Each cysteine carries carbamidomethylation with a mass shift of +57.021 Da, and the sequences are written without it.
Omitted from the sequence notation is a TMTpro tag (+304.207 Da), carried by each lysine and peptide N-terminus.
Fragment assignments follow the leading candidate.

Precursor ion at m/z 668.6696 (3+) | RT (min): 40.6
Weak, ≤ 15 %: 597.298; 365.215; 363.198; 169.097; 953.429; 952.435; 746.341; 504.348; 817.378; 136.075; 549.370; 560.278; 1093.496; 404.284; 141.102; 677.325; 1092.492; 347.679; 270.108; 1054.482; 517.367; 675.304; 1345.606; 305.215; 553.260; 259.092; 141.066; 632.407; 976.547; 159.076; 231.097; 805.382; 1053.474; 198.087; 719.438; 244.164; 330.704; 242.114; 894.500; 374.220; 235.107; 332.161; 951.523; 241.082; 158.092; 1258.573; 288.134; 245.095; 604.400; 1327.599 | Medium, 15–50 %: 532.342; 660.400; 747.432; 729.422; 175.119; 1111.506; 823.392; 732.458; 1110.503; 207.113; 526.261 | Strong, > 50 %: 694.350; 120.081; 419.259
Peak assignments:
* 175.119 = y1
* 363.198 = y3
* 526.261 = y4
* 597.298 = y5
* 694.350 = y6
* 347.679 = y6^2
* 823.392 = y7
* 952.435 = y8
* 1053.474 = y9
* 1110.503 = y10
* 419.259 = b1
* 532.342 = b2
* 660.400 = b3
* 747.432 = b4
* 894.500 = b5
* 951.523 = b6
* 158.092 = y1-17
* 677.325 = y6-17
* 805.382 = y7-18
* 1092.492 = y10-18
* 729.422 = b4-18
* 504.348 = a2
* 632.407 = a3
* 719.438 = a4
* 141.066 = int GT-18
* 141.102 = int PA-28
* 159.076 = int GT
* 169.097 = int PA
* 207.113 = int SF-28
* 231.097 = int TE
* 235.107 = int SF
* 241.082 = int EE-18
* 259.092 = int EE
* 332.161 = int PAY
* 120.081 = immonium F
* 136.075 = immonium Y
* 305.215 = cleaved tag
* 1054.482 = y9 isotope
* 1093.496 = y10-18 isotope
* 1111.506 = y10 isotope
Peptide: NLQSFGTEEPAYSTR (99%)
Precursor error: -2.5 ppm
Matched intensity: 79%
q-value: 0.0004
Precursor neutral mass: 2002.987 Da

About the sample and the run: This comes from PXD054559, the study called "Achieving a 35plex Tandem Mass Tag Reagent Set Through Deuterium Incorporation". Sample source (organism): Homo sapiens. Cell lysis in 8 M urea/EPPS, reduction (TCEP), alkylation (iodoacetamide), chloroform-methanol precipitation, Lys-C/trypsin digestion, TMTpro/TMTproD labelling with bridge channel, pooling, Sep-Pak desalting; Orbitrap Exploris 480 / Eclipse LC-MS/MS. Digestion protease: trypsin. Precursor fragmentation: HCD.